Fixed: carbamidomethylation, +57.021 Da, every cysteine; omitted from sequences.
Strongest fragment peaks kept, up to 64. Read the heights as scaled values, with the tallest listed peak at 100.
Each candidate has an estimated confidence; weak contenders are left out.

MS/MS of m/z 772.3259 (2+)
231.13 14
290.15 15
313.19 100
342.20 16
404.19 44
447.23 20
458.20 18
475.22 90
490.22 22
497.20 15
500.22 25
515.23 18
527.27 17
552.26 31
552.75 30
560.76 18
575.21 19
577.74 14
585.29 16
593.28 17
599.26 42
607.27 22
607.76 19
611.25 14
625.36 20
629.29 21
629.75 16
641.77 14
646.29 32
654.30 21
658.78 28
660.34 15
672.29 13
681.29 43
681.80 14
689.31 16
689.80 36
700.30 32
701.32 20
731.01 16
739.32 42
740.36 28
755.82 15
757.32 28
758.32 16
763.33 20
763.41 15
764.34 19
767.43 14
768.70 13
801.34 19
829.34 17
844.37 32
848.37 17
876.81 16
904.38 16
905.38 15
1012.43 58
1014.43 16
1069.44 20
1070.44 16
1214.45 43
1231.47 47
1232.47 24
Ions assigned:
m/z 313.19: y2+
m/z 585.29: y5+
m/z 1012.43: y9+
m/z 1069.44: y10+
m/z 290.15: b3+
m/z 404.19: b4+
m/z 475.22: b5+
m/z 629.29: b7+
m/z 1231.47: b13+
m/z 681.29: y6-H2O+
m/z 458.20: b5-NH3+
m/z 515.23: b6-NH3+
m/z 611.25: b7-H2O+
m/z 1214.45: b13-NH3+
m/z 447.23: a5+
m/z 763.33: precursor-H2O++
m/z 1070.44: y10+ 13C
m/z 1232.47: b13+ 13C
Call: SMANAGPDTNGSQFF 65%; AM[Oxidation]ANAGPDTNGSQFF 25%
Neutral mass: 1542.637 Da

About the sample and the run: The sample originates from Homo sapiens. Sample details: material: neural retina; clinical group: healthy (no visual impairment). The peptides come from proteins digested with chymotrypsin. Source instrument: timsTOF Pro 2. The fragment scans are low resolution (about ±0.5 m/z).